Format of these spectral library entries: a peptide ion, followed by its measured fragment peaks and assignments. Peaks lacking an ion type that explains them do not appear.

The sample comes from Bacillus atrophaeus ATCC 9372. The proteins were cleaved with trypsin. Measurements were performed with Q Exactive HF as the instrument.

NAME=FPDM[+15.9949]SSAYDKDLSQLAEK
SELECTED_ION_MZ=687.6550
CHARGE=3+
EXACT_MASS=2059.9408
Peak m/z,rel. int. %,Ion
147.113,56,y_1
217.132,22,a_2
245.129,19,b_2
258.143,27,y_2-18
276.154,28,y_2
347.191,32,y_3
447.153,13,internal PDM[+15.9949]S
460.277,21,y_4
516.289,30,y_9^2
637.252,23,b_11^2
638.633,100,y_17^3
666.320,23,parent-64^3
675.367,63,y_6
752.293,14,b_7
777.886,19,y_14^2
788.451,61,y_7
851.399,23,y_15^2
876.912,30,y_16-64^2
903.478,83,y_8
908.915,51,y_16^2
925.438,20,y_17-64^2
957.432,20,y_17^2
1030.366,21,b_9
1146.594,24,y_10
1309.661,14,y_11
Reliability: near certain